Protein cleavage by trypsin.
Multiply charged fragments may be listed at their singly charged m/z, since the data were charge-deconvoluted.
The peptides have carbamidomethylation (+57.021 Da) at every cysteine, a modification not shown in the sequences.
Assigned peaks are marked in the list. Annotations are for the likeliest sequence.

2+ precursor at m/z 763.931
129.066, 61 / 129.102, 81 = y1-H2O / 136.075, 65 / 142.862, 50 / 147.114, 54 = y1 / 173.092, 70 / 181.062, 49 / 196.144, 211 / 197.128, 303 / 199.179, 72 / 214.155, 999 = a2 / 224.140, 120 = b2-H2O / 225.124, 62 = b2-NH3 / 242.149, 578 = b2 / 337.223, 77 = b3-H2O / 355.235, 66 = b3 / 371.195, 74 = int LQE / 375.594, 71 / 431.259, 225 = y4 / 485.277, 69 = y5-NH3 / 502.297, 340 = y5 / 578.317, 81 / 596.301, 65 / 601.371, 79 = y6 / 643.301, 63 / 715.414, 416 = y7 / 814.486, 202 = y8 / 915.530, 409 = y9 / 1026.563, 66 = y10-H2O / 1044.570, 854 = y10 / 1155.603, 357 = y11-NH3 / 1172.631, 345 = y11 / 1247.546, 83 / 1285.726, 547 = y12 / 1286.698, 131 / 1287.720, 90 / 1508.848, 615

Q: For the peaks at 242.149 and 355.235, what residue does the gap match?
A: For a gap of 113.086, the match is leucine or isoleucine (L/I), with residue mass 113.084.

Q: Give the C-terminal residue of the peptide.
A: Lysine, symbol K.

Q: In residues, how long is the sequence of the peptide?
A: It contains 14 residues.

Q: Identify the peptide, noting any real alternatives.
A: QILQETVNVANGLK
How sure: confident

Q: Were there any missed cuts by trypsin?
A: It has none.

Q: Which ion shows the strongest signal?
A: At m/z 214.155 the ion is a2, which denotes the first 2 residues (QI), charge 1+, minus CO.

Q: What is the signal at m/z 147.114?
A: The identity of the m/z 147.114 peak is y1: the last residue (K), charge 1+.